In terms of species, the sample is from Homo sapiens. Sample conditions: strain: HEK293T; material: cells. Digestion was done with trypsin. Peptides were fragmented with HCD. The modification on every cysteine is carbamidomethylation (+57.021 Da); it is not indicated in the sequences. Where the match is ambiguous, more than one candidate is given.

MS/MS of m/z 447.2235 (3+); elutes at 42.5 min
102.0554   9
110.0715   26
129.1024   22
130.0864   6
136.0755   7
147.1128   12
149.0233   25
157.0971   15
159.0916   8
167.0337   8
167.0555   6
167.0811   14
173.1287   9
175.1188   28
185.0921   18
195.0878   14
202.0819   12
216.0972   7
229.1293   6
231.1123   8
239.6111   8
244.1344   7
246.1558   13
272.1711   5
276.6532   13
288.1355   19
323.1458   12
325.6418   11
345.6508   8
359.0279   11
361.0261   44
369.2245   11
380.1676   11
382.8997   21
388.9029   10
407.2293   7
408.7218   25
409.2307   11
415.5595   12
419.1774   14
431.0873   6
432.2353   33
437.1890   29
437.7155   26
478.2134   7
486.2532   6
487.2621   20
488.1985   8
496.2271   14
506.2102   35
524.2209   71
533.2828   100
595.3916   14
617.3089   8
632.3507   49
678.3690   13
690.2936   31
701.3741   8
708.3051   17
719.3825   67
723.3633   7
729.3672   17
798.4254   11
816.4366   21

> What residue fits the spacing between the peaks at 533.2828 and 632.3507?
Measured gap 99.0679 versus residue mass 99.0684: a match to valine (V).

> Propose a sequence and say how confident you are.
HGGAGGSPSVTWAR
How sure: high

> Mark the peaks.
110.0715: immonium H; 157.0971: internal SP-CO; 159.0916: immonium W; 167.0811: internal SP-H2O; 175.1188: y1; 185.0921: internal SP; 195.0878: b2; 202.0819: internal GGS; 229.1293: y2-NH3; 246.1558: y2; 288.1355: internal TW; 323.1458: b4; 345.6508: b9-H2O^2; 380.1676: b5; 408.7218: y7^2; 419.1774: b6-H2O; 432.2353: y3; 437.1890: b6; 496.2271: a7; 506.2102: b7-H2O; 524.2209: b7; 533.2828: y4; 632.3507: y5; 690.2936: b9-H2O; 701.3741: y6-H2O; 708.3051: b9; 719.3825: y6; 798.4254: y7-H2O; 816.4366: y7

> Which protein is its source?
BRD4-interacting chromatin-remodeling complex-associated protein (BICRA, Q9NZM4), residues 1250 to 1263.

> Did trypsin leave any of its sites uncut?
No.